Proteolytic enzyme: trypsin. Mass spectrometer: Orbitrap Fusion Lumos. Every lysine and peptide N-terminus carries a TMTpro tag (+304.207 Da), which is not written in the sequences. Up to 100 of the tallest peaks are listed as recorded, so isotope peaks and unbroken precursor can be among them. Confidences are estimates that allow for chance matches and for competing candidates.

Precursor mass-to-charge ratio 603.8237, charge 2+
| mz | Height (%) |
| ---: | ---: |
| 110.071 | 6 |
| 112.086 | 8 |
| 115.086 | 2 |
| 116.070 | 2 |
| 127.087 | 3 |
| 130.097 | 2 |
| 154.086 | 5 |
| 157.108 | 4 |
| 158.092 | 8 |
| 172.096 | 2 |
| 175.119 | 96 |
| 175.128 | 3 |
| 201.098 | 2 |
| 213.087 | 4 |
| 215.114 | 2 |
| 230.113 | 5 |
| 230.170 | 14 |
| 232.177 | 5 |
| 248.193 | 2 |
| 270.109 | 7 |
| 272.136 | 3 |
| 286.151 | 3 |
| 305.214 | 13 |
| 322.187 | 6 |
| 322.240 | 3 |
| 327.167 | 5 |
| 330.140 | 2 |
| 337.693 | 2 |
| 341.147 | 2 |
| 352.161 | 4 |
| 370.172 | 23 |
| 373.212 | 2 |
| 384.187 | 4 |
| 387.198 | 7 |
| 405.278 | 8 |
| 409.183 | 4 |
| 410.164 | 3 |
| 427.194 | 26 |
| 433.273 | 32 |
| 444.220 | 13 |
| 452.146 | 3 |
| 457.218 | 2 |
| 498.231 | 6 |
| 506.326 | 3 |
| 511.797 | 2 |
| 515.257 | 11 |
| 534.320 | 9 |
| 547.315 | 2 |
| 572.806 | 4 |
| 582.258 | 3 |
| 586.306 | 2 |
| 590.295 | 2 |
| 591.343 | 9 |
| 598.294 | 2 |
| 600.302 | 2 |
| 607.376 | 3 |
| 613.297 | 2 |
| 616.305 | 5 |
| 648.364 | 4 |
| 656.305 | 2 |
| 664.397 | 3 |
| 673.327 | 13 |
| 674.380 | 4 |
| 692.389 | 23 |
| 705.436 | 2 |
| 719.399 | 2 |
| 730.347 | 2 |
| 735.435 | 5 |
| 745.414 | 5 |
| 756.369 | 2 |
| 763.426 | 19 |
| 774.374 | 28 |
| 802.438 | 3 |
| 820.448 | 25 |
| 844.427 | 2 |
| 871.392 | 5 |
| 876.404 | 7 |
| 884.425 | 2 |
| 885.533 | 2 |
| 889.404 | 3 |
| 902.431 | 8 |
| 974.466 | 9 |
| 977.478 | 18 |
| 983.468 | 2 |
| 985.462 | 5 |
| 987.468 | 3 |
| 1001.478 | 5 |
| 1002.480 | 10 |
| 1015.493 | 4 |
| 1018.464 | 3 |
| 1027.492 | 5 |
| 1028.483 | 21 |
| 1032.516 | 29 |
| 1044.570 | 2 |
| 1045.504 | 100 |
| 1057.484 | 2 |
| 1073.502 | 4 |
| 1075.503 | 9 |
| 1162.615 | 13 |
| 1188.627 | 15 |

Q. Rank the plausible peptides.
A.
1. QTGTAGPDR (prob. 99%)

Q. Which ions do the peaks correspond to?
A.
175.12  y1
387.20  y3
444.22  y4
515.26  y5
616.31  y6
673.33  y7
774.37  y8
433.27  b1
534.32  b2
591.34  b3
692.39  b4
763.43  b5
820.45  b6
157.11  y1-H2O
158.09  y1-NH3
272.14  y2-H2O
370.17  y3-NH3
427.19  y4-NH3
498.23  y5-NH3
598.29  y6-H2O
656.31  y7-NH3
756.37  y8-H2O
674.38  b4-H2O
745.41  b5-H2O
802.44  b6-H2O
1015.49  b8-NH3
405.28  a1
506.33  a2
664.40  a4
735.44  a5
213.09  PD internal
230.11  GTA internal
270.11  GPD internal
327.17  TAGP internal
341.15  AGPD internal
112.09  Imm-R-NH3
305.21  cleaved tag

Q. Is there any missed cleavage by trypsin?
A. No missed cleavages.